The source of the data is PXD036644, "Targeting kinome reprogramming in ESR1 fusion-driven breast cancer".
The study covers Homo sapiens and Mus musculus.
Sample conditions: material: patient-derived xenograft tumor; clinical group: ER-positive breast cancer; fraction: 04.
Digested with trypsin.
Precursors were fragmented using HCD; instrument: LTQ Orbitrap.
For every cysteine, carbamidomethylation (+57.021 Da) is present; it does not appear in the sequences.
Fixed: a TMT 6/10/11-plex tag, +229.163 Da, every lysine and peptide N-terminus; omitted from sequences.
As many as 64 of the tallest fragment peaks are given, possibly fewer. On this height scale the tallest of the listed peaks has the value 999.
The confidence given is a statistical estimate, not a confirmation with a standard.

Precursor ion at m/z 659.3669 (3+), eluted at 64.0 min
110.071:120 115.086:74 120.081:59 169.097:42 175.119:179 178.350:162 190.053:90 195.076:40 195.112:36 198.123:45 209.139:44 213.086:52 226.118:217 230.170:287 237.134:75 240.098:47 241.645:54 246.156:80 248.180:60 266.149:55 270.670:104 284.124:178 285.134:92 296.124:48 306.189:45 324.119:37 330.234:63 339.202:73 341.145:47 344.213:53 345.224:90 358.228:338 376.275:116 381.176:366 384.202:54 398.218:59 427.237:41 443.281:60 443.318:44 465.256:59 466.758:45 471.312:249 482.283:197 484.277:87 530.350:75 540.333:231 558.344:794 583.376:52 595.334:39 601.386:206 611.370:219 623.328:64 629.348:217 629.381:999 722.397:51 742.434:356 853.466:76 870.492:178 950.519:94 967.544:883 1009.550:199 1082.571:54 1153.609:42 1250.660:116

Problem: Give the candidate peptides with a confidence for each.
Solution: {"QLSAPPADPQLFHVAR": "99%"}

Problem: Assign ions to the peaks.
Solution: b4 = 629.38, y8 = 967.54, b3 = 558.34, internal-PPAD = 381.18, y6 = 742.43, b1 = 358.23, intact tag = 230.17, b2 = 471.31, b3-H2O = 540.33, b4-H2O = 611.37, internal-PQ = 226.12, y5 = 629.35, a4 = 601.39, b8 = 1009.55, y4 = 482.28, y1 = 175.12, internal-PAD = 284.12, y7 = 870.49, imm. H = 110.07, y11 = 1250.66, y8-NH3 = 950.52, internal-FH = 285.13, y3 = 345.22, y8²⁺ = 484.28, y2 = 246.16, y7-NH3 = 853.47, internal-HV = 237.13, a3 = 530.35, internal-PQL = 339.20, internal-PQLFH = 623.33, a1 = 330.23, y4-NH3 = 465.26, imm. F = 120.08, internal-LFH = 398.22, internal-APP = 266.15, internal-FHV = 384.20, y4²⁺ = 241.65, y9 = 1082.57, internal-DP = 213.09, internal-PQLFHV = 722.40, internal-DPQ = 341.15, internal-PQ-CO = 198.12, internal-HV-CO = 209.14, a2 = 443.32, internal-AP = 169.10, y10 = 1153.61, y7-NH3²⁺ = 427.24, internal-PP = 195.11

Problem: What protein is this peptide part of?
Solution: Isoform 3 of Cysteine--tRNA ligase, cytoplasmic (CARS1, P49589-3, Homo sapiens), residues 53 to 68.

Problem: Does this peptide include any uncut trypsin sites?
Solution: There are none.

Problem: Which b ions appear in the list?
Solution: b1, b2, b3, b4 and b8.